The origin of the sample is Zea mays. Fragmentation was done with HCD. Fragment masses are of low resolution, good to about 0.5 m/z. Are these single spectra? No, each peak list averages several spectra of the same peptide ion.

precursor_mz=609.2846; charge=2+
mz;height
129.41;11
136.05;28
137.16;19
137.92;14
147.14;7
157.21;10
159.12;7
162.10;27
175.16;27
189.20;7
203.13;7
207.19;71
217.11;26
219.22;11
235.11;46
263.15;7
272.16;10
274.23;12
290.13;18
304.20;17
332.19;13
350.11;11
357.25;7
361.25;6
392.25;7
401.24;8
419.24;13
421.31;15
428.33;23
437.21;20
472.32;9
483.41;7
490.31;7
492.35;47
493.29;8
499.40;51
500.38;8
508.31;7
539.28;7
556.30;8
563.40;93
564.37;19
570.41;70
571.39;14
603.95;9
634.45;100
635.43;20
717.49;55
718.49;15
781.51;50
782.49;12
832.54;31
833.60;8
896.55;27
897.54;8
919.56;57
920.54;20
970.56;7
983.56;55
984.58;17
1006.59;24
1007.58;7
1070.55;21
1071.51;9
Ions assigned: y6 = 634.45, y5 = 563.40, a2 = 207.19, y9 = 983.56, y7 = 781.51, y4 = 492.35, b2 = 235.11, y8 = 896.55, y1 = 175.16, b2-H2O = 217.11, y10 = 1070.55, y6 iso1 = 635.43, b4 = 437.21, y5 iso1 = 564.37, b3-H2O = 304.20, y9 iso1 = 984.58, y3 = 421.31, b4-H2O = 419.24, y2 = 274.23, y7 iso1 = 782.49, y1-H2O = 157.21, y10 iso1 = 1071.51, y8 iso1 = 897.54, y4 iso1 = 493.29, a5 = 556.30, y9-H2O++ = 483.41
Suggested sequence: FSSDFAAAM[+15.9949]VR, near certain
Calculated mass: 1216.5547 Da
Residues whose order the peaks leave open: none